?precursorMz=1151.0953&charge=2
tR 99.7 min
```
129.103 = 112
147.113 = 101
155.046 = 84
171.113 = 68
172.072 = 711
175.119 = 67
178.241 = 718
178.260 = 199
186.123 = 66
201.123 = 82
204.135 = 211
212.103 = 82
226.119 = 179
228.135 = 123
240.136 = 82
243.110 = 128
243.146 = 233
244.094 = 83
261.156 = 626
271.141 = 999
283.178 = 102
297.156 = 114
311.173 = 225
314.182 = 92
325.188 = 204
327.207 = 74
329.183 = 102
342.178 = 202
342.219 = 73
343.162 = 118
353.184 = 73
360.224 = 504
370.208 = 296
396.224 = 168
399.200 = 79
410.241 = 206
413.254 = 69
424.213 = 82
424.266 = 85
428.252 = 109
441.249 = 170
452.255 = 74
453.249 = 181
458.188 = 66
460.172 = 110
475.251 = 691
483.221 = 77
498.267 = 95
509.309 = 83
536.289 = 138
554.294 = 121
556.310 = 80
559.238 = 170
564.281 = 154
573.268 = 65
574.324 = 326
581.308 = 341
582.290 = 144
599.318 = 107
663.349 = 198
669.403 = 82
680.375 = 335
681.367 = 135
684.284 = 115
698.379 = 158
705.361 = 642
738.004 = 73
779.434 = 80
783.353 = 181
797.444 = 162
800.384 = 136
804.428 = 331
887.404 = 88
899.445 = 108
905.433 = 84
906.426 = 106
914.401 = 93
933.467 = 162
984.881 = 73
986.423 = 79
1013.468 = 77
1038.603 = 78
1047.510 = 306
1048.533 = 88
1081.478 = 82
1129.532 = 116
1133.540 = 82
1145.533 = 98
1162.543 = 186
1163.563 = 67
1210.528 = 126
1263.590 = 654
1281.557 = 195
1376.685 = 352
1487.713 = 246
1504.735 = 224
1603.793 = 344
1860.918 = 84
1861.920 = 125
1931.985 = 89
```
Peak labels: 147.113: y1; 204.135: y2; 261.156: y3; 360.224: y4; 475.251: y5; 574.324: y6; 705.361: y7; 804.428: y8; 933.467: y9; 1047.510: y10; 1162.543: y11; 1263.590: y12; 1376.685: y13; 1504.735: y14; 1603.793: y15; 1931.985: y19; 172.072: b2; 271.141: b3; 370.208: b4; 441.249: b5; 498.267: b6; 599.318: b7; 698.379: b8; 797.444: b9; 1038.603: b11; 129.103: y1-H2O; 186.123: y2-H2O; 556.310: y6-H2O; 1487.713: y14-NH3; 155.046: b2-NH3; 353.184: b4-NH3; 581.308: b7-H2O; 582.290: b7-NH3; 680.375: b8-H2O; 779.434: b9-H2O; 243.146: a3; 413.254: a5; 171.113: int VA; 201.123: int TV; 228.135: int VQ; 244.094: int NE; 329.183: int VAGT; 343.162: int NEV; 428.252: int TVVQ; 458.188: int DNEV; 460.172: int TDNE
Assignment: GNVVAGTVVQITDNEVMVDVGGK (confidence 0.99)
Molecular formula: C97H165N27O35S | Theoretical neutral mass: 2300.1682 Da | Backbone bonds with an ion: 21 of 22 | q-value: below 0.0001 | Residues whose order the peaks leave open: G1-N2

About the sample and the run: The material is from Moorella thermoacetica ATCC 39073. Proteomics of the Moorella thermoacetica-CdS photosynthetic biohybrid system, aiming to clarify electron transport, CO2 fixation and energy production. Sample details: strain: ATCC 39073. The digest was prepared with trypsin. Acquired on Orbitrap Fusion Lumos with HCD.